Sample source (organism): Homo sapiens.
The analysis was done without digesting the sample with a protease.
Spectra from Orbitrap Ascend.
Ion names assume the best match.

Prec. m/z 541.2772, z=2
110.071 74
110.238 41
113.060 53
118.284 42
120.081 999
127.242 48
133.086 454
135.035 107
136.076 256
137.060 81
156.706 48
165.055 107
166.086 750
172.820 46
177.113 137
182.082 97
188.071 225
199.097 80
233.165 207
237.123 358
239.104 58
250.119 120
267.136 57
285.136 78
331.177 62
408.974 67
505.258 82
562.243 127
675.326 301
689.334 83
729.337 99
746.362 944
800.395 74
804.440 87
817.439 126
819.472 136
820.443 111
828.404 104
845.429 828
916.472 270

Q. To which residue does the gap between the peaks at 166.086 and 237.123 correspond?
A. A gap of 71.037 fits alanine (A), residue mass 71.037.

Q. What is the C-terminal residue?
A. Phenylalanine, written F.

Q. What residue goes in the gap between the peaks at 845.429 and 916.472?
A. The gap amounts to 71.043; the matching residue is alanine (A) at residue mass 71.037.

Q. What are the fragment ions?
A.
- imm. F, 120.081
- b6, 746.362
- b7, 845.429
- y1, 166.086
- y2, 237.123
- b5, 675.326
- b8, 916.472
- imm. Y, 136.076
- b4, 562.243
- a7, 817.439
- a2, 250.119
- b7-NH3, 828.404
- b6-NH3, 729.337
- y7, 804.440
- int(FH), 285.136
- imm. H, 110.071

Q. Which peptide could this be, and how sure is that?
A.
* NYFHLAVAF	99%

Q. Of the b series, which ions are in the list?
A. b4, b5, b6, b7 and b8.